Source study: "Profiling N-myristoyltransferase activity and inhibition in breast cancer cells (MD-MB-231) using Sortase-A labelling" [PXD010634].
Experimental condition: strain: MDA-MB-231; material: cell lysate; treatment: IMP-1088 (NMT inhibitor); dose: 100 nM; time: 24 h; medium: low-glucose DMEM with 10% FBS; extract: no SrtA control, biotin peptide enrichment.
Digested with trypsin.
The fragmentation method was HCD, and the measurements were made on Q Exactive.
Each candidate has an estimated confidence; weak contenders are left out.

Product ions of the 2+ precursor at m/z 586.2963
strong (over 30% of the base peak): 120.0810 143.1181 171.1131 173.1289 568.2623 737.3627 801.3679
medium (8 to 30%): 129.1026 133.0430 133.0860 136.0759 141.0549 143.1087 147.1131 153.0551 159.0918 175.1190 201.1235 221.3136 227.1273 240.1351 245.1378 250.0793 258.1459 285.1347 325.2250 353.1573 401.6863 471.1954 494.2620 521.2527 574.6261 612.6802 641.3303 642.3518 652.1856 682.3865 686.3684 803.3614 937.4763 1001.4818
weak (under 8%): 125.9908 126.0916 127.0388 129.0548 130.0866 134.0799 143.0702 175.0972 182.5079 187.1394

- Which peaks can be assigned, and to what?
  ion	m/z
y1	147.1131
y4	494.2620
y5	641.3303
y6	801.3679
y8	1001.4818
b2	171.1131
b3	258.1459
y1-H2O	129.1026
y1-NH3	130.0866
y6-CH4SO	737.3627
b3-H2O	240.1351
a2	143.1181
immonium F	120.0810
immonium C(cam)	133.0430

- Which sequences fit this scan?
  1. GISIC[Carbamidomethyl]FSM[Oxidation]LK, high